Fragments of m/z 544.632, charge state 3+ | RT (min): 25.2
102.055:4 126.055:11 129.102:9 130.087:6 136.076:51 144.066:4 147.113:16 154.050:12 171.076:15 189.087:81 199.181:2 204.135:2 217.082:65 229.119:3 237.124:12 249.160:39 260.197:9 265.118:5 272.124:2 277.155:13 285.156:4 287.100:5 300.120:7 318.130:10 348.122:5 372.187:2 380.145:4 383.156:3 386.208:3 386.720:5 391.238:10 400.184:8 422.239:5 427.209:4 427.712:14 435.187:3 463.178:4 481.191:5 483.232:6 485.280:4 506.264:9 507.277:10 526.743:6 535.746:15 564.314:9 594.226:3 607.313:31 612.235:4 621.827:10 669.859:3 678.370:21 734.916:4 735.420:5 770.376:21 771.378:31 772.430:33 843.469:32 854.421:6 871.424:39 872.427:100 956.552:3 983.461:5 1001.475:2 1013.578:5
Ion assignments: 147.113 [y1 +K], 204.135 [y2 +G], 772.430 [y7], 386.720 [y7^2], 843.469 [y8 +A], 422.239 [y8^2], 956.552 [y9 +I], 1013.578 [y10 +G], 564.314 [y11^2 +N], 678.370 [y13^2 +LD], 734.916 [y14^2 +L], 277.155 [b2 +YL], 621.827 [b11^2], 129.102 [y1-H2O], 130.087 [y1-NH3], 669.859 [y13-NH3^2], 249.160 [a2], 285.156 [internal NGI], 287.100 [internal DNG], 400.184 [internal LDNG], 102.055 [imm. E], 136.076 [imm. Y], 735.420 [y14^2 M+1]
Possible sequences:
1. YLLDNGIAPERVSGK	99%
Chemical formula: C72H118N20O23 | Intensity explained: 33% | Bond coverage: 10 of 14 | Source protein: OmpA/MotB domain protein (Celly_0087, F0RFW2) | Protein positions: 598-612 | Observed mass: 1630.874 Da | Order not shown by the fragments: L3-D4, P9-R11, V12-S13
Another precursor seems to contribute: SETYTDMLK/2 at m/z 544.25, with 217.082 [b2], 260.197 [y2], 318.130 [b3], 391.238 [y3], 481.191 [b4], 506.264 [y4], 607.313 [y5], 770.376 [y6], 871.424 [y7]

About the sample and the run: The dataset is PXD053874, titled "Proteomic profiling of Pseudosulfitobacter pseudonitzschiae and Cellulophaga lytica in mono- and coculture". Organisms in this study: Cellulophaga lytica and Pseudosulfitobacter pseudonitzschiae. The study examines how coculture on agar affects the proteomes of the marine bacteria Pseudosulfitobacter pseudonitzschiae SW and Cellulophaga lytica PlyA2, which interact through microbial hitchhiking. Monocultures of each strain and cocultures were grown on rich marine agar, with four biological replicate plates per condition, and analysed by label-free shotgun proteomics. Recorded for this sample: material: cells from agar colonies; medium: RMAR agar (1.2% agar). The proteins had been digested by trypsin. Instrument: Orbitrap Exploris 480, HCD.